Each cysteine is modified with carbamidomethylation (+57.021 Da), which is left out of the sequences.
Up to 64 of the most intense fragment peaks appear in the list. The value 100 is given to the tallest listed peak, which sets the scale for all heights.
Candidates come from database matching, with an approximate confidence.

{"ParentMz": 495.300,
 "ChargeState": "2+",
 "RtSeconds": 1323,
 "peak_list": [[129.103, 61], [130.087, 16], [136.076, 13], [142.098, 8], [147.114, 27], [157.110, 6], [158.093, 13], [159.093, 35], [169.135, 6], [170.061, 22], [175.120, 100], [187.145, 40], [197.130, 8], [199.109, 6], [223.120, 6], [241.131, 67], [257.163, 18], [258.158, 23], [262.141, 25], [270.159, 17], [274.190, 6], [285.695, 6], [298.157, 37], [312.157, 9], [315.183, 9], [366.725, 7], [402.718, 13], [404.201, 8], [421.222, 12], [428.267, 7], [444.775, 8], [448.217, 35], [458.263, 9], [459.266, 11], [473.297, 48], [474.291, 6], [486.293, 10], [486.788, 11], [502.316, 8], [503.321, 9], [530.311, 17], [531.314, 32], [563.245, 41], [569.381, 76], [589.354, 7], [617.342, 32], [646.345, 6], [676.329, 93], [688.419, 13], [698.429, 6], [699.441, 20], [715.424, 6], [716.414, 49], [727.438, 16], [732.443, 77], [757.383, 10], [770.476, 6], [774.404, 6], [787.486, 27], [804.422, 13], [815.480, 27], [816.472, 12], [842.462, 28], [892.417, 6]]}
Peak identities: 175.120 y1 +R | 274.190 y2 +V | 569.381 y5 +PVV | 732.443 y6 +Y | 366.725 y6 2+ | 444.775 y7 2+ +R | 258.158 b2 +TR | 421.222 b3 +Y | 617.342 b5 +PV | 716.414 b6 +V | 815.480 b7 +V | 157.110 y1-H2O | 158.093 y1-NH3 | 257.163 y2-NH3 | 715.424 y6-NH3 | 241.131 b2-NH3 | 404.201 b3-NH3 | 688.419 a6 | 787.486 a7 | 486.293 parent-H2O 2+ | 486.788 parent-NH3 2+ | 459.266 internal YPVV | 136.076 immonium Y
Leading candidate: TRYPVVVR
Match confidence: 0.99
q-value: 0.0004 | Neutral mass: 988.585 Da | Order taken from the database: P4-V5
Further peaks fit a co-eluting peptide: WKIDGSER, 2+, precursor 495.75. Ions: 315.183 b2 | 428.267 b3 | 448.217 y4 | 563.245 y5 | 676.329 y6 | 804.422 y7

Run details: Biological source: Arabidopsis thaliana. Proteolysis: trypsin. Instrument used: Orbitrap Exploris 480. Fragmentation used: HCD.